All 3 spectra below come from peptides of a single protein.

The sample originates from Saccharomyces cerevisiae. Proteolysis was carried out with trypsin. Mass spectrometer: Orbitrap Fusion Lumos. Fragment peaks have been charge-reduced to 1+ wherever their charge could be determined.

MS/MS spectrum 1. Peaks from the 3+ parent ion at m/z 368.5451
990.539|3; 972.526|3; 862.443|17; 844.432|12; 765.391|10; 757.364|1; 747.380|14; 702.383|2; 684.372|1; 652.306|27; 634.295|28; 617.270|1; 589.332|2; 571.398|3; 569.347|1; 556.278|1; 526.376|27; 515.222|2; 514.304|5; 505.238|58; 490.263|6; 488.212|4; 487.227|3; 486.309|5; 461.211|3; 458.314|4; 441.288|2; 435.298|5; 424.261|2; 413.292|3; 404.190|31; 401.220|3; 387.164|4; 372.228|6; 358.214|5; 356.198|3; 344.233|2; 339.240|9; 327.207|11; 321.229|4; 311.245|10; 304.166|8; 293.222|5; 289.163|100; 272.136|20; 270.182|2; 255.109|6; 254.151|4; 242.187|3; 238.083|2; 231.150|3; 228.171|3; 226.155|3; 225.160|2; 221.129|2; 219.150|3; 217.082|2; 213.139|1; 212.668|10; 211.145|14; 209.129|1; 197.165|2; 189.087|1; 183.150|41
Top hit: IKPIFTDNR
Est. probability: 99%
Interpreted peaks:
990.539|3 <y8>; 972.526|3 <y8-H2O>; 862.443|17 <y7>; 844.432|12 <y7-H2O>; 765.391|10 <y6>; 757.364|1 <unassigned>; 747.380|14 <y6-H2O>; 702.383|2 <unassigned>; 684.372|1 <unassigned>; 652.306|27 <y5>; 634.295|28 <y5-H2O>; 617.270|1 <unassigned>; 589.332|2 <unassigned>; 571.398|3 <unassigned>; 569.347|1 <unassigned>; 556.278|1 <unassigned>; 526.376|27 <unassigned>; 515.222|2 <unassigned>; 514.304|5 <unassigned>; 505.238|58 <y4>; 490.263|6 <unassigned>; 488.212|4 <y4-NH3>; 487.227|3 <y4-H2O>; 486.309|5 <int KPIF>; 461.211|3 <unassigned>; 458.314|4 <unassigned>; 441.288|2 <unassigned>; 435.298|5 <b4-NH3>; 424.261|2 <unassigned>; 413.292|3 <unassigned>; 404.190|31 <y3>; 401.220|3 <unassigned>; 387.164|4 <y3-NH3>; 372.228|6 <unassigned>; 358.214|5 <int PIF>; 356.198|3 <unassigned>; 344.233|2 <unassigned>; 339.240|9 <b3>; 327.207|11 <unassigned>; 321.229|4 <b3-H2O>; 311.245|10 <a3>; 304.166|8 <unassigned>; 293.222|5 <unassigned>; 289.163|100 <y2>; 272.136|20 <y2-NH3>; 270.182|2 <unassigned>; 255.109|6 <unassigned>; 254.151|4 <unassigned>; 242.187|3 <b2>; 238.083|2 <unassigned>; 231.150|3 <unassigned>; 228.171|3 <unassigned>; 226.155|3 <int KP>; 225.160|2 <b2-NH3>; 221.129|2 <unassigned>; 219.150|3 <unassigned>; 217.082|2 <int TD>; 213.139|1 <unassigned>; 212.668|10 <unassigned>; 211.145|14 <int PI>; 209.129|1 <unassigned>; 197.165|2 <unassigned>; 189.087|1 <int TD-CO>; 183.150|41 <int PI-CO>

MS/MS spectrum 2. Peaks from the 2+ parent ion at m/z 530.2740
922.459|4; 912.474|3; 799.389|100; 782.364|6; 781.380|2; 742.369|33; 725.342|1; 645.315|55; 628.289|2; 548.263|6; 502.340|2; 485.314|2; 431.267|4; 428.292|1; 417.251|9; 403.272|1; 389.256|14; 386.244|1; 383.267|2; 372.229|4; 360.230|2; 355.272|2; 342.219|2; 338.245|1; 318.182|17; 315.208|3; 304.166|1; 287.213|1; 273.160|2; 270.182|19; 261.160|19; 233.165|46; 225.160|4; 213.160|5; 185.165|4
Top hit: FIGPPGNAMR
Est. probability: 99%
Interpreted peaks:
922.459|4 <unassigned>; 912.474|3 <y9>; 799.389|100 <y8>; 782.364|6 <y8-NH3>; 781.380|2 <unassigned>; 742.369|33 <y7>; 725.342|1 <y7-NH3>; 645.315|55 <y6>; 628.289|2 <y6-NH3>; 548.263|6 <y5>; 502.340|2 <unassigned>; 485.314|2 <unassigned>; 431.267|4 <unassigned>; 428.292|1 <unassigned>; 417.251|9 <unassigned>; 403.272|1 <unassigned>; 389.256|14 <unassigned>; 386.244|1 <unassigned>; 383.267|2 <unassigned>; 372.229|4 <unassigned>; 360.230|2 <unassigned>; 355.272|2 <unassigned>; 342.219|2 <unassigned>; 338.245|1 <unassigned>; 318.182|17 <b3>; 315.208|3 <unassigned>; 304.166|1 <unassigned>; 287.213|1 <unassigned>; 273.160|2 <unassigned>; 270.182|19 <unassigned>; 261.160|19 <b2>; 233.165|46 <a2>; 225.160|4 <unassigned>; 213.160|5 <unassigned>; 185.165|4 <unassigned>

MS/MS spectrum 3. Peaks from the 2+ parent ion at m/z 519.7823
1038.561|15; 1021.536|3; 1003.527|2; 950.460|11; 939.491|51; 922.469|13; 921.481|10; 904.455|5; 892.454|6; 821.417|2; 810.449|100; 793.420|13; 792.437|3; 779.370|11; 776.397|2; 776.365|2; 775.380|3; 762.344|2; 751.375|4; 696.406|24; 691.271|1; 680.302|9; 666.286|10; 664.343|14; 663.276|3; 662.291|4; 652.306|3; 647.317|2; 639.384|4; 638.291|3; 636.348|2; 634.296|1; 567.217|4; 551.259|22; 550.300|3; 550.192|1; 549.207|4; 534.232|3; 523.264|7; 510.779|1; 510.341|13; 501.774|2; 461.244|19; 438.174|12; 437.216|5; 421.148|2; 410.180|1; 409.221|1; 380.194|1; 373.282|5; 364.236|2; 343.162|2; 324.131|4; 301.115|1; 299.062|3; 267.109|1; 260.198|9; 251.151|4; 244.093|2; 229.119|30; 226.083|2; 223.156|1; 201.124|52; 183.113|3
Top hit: VENGEHIIK
Est. probability: 99%
Interpreted peaks:
1038.561|15 <prec>; 1021.536|3 <unassigned>; 1003.527|2 <unassigned>; 950.460|11 <unassigned>; 939.491|51 <y8>; 922.469|13 <y8-NH3>; 921.481|10 <y8-H2O>; 904.455|5 <unassigned>; 892.454|6 <b8>; 821.417|2 <unassigned>; 810.449|100 <y7>; 793.420|13 <y7-NH3>; 792.437|3 <y7-H2O>; 779.370|11 <b7>; 776.397|2 <unassigned>; 776.365|2 <unassigned>; 775.380|3 <unassigned>; 762.344|2 <b7-NH3>; 751.375|4 <a7>; 696.406|24 <y6>; 691.271|1 <unassigned>; 680.302|9 <unassigned>; 666.286|10 <b6>; 664.343|14 <unassigned>; 663.276|3 <unassigned>; 662.291|4 <unassigned>; 652.306|3 <unassigned>; 647.317|2 <unassigned>; 639.384|4 <y5>; 638.291|3 <a6>; 636.348|2 <unassigned>; 634.296|1 <unassigned>; 567.217|4 <unassigned>; 551.259|22 <unassigned>; 550.300|3 <unassigned>; 550.192|1 <unassigned>; 549.207|4 <unassigned>; 534.232|3 <unassigned>; 523.264|7 <unassigned>; 510.779|1 <prec-H2O 2+>; 510.341|13 <y4>; 501.774|2 <unassigned>; 461.244|19 <y8-H2O 2+>; 438.174|12 <int NGEH>; 437.216|5 <int GEHI>; 421.148|2 <unassigned>; 410.180|1 <unassigned>; 409.221|1 <unassigned>; 380.194|1 <int EHI>; 373.282|5 <y3>; 364.236|2 <int HII>; 343.162|2 <b3>; 324.131|4 <int GEH>; 301.115|1 <int ENG>; 299.062|3 <unassigned>; 267.109|1 <int EH>; 260.198|9 <y2>; 251.151|4 <int HI>; 244.093|2 <int EN>; 229.119|30 <b2>; 226.083|2 <int EN-H2O>; 223.156|1 <int HI-CO>; 201.124|52 <a2>; 183.113|3 <unassigned>

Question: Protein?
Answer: Acetyl-CoA carboxylase (ACC1, Q00955).